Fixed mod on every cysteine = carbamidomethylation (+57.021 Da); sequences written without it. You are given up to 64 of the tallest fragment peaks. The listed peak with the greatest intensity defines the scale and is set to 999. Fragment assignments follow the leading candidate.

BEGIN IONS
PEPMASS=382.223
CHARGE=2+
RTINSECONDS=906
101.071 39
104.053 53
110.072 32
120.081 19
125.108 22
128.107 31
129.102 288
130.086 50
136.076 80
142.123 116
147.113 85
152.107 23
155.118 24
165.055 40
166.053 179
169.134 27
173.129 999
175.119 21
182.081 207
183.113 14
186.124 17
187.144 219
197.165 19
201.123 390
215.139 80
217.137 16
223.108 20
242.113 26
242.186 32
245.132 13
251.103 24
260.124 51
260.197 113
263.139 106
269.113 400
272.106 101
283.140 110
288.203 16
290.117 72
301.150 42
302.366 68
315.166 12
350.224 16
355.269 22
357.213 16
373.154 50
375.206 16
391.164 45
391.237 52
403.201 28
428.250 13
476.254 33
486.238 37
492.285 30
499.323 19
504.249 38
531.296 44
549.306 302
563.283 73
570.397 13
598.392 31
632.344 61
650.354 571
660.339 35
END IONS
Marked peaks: 147.11 -> y1, 260.20 -> y2, 391.24 -> y3, 492.29 -> y4, 549.31 -> y5, 650.35 -> y6, 215.14 -> b2, 504.25 -> b5, 129.10 -> y1-H2O, 130.09 -> y1-NH3, 242.19 -> y2-H2O, 531.30 -> y5-H2O, 632.34 -> y6-H2O, 486.24 -> b5-H2O, 187.14 -> a2, 476.25 -> a5, 242.11 -> int. TGT-H2O, 260.12 -> int. TGT, 272.11 -> int. GTM-H2O, 290.12 -> int. GTM, 391.16 -> int. TGTM, 403.20 -> int. GTML, 104.05 -> Imm-M
Hits: {"ITGTMLK": "confident"}
Modifications: none; Formula: C33H62N8O10S; Calculated mass: 762.4310 Da; Share of listed intensity explained: 41%; Protein: Uncharacterized protein (JBJ86_13300, A0A130M4J2); Stretches of unproven order: none

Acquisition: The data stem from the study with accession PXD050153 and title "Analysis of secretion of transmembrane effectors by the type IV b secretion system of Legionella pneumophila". The origin of the sample is Legionella pneumophila. The digesting enzyme was trypsin. MS2 spectra: HCD, acquired on Q Exactive.